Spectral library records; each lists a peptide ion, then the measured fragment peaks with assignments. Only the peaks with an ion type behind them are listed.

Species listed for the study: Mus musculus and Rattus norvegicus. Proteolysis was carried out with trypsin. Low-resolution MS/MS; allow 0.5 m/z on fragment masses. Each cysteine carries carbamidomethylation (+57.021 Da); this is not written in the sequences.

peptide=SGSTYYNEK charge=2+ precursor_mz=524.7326
#1 [443.73, 1000] y7-H2O++
#2 [553.28, 584] y4
#3 [716.33, 535] y5
#4 [817.44, 375] y6
#5 [496.19, 293] b5
#6 [904.49, 159] y7
#7 [452.70, 146] y7++
#8 [478.22, 138] b5-H2O
#9 [390.12, 128] y3
#10 [315.12, 100] b4-H2O
#11 [472.28, 84] y8-H2O++
#12 [641.30, 51] b6-H2O
#13 [479.38, 48] b5-H2O iso1
#14 [232.11, 40] b3
#15 [214.06, 40] b3-H2O
#16 [258.18, 23] y2-H2O
How sure: 0.99